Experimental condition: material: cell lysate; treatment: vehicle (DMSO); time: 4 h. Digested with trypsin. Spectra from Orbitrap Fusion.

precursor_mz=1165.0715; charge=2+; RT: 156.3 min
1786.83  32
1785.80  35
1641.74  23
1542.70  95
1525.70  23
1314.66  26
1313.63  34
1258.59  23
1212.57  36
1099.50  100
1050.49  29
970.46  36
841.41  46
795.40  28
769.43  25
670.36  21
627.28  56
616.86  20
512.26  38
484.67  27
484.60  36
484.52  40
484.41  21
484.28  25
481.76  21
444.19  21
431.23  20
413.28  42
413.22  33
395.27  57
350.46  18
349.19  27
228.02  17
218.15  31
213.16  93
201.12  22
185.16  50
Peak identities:
218.15  y2 +AK
349.19  y3 +M
512.26  y4 +Y
627.28  y5 +D
841.41  y7 +TI
970.46  y8 +E
1099.50  y9 +E
1212.57  y10 +I
1313.63  y11 +T
1542.70  y13 +ND
1785.80  y16 +GSV
213.16  b2 +VI
413.28  b4 +IS
201.12  y2-NH3
1050.49  y19-NH3²⁺
395.27  b4-H2O
670.36  b7-H2O
769.43  b8-H2O
185.16  a2
Candidate: VIISMGSVNDTIEETIDYMAK (confident)
PTMs: none
Elemental formula: C100H165N23O36S2
Calculated monoisotopic mass: 2328.1229 Da
Precursor mass error: +2.4 ppm
Share of listed intensity explained: 66%
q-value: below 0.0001
Observed mass: 2328.128 Da